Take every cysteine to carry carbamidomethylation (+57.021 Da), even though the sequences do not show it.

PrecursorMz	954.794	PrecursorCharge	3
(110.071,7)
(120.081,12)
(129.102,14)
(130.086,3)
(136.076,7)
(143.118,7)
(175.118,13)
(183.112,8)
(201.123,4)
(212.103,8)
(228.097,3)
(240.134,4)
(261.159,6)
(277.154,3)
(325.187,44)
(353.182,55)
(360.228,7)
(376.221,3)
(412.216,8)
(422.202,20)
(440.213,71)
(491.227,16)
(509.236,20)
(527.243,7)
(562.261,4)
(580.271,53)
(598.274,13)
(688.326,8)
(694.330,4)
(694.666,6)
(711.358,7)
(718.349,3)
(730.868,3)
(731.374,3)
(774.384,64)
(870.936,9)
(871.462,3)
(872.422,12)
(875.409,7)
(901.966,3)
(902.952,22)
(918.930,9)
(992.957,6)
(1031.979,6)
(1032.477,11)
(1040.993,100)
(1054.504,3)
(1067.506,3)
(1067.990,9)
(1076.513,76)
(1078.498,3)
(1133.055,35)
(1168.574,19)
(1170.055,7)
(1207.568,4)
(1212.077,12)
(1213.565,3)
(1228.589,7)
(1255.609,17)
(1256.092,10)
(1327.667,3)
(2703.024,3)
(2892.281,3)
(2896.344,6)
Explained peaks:
mz,ion
110.071,imm(H)
120.081,imm(F)
175.118,y1
183.112,int LS-18
201.123,int LS
212.103,a3
325.187,a4
353.182,b4
412.216,a5
422.202,b5-18
440.213,b5
509.236,b6-18
527.243,b6
580.271,b7-18
598.274,b7
688.326,y6
694.330,b8-17
711.358,b8
730.868,y13^2+
731.374,y13^2+ M+1
774.384,y14^2+
872.422,y8
875.409,y16^2+
918.930,y17^2+
1031.979,y19-18^2+
1032.477,y19-17^2+
1040.993,y19^2+
1067.506,y20-18^2+
1067.990,y20-17^2+
1076.513,y20^2+
1133.055,y21^2+
1168.574,y22^2+
1207.568,y11
1212.077,y23^2+
1255.609,y24^2+
Interpretation: [-17.0265]-QAGLSSAIAPFSSDSPRPTHPSPQSSNR [firm, 99%]
Modifications: cyclisation to pyroglutamate on the N-terminus
Formula: C121H188N38O43
Source protein: Calmodulin-regulated spectrin-associated protein 2 (CAMSAP2, Q08AD1)
Residues: 949-976
Protein's organism: Homo sapiens
Residues the ladder does not order: Q1-L4, P10-F11, S13-D14, P16-R17, P18-H20, P21-S22, P23-N27

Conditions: Sample source (organism): Homo sapiens. Recorded for this sample: run type: fraction series; strain: MHCC97H; material: cells; health: hepatocellular carcinoma; method: Q Exactive, data-dependent LC-MS/MS. Precursors were fragmented using HCD.